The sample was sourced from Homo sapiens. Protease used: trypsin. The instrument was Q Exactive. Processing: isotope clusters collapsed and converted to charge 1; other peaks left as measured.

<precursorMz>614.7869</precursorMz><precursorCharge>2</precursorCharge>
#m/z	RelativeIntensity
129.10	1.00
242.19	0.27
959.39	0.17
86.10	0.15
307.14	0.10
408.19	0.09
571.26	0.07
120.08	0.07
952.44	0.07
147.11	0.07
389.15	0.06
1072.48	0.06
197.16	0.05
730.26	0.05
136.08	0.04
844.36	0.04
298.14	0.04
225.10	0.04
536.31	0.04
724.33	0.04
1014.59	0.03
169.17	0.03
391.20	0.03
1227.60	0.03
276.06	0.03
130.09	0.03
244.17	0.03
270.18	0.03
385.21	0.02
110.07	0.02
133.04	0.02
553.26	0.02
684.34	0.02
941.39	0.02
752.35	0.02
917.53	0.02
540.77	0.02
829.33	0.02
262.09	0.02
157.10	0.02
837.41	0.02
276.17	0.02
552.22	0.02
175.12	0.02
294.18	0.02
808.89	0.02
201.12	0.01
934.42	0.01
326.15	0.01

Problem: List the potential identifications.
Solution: (cam)-VIDC(cam)LYTC(cam)K (fairly high)

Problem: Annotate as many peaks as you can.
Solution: 147.11 (y1), 307.14 (y2), 408.19 (y3), 571.26 (y4), 684.34 (y5), 844.36 (y6), 959.39 (y7), 1072.48 (y8), 157.10 (b1), 270.18 (b2), 385.21 (b3), 130.09 (y1-NH3), 941.39 (y7-H2O), 129.10 (a1), 242.19 (a2), 262.09 (int. TC(cam)), 276.06 (int. DC(cam)), 389.15 (int. IDC(cam)), 552.22 (int. DC(cam)LY), 86.10 (imm. L/I), 133.04 (imm. C(cam)), 136.08 (imm. Y)

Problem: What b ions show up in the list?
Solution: b1, b2 and b3.

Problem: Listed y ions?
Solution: y1, y2, y3, y4, y5, y6, y7 and y8.

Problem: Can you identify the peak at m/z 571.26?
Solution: m/z 571.26 is y4: the last 4 residues (YTCK), charge 1+.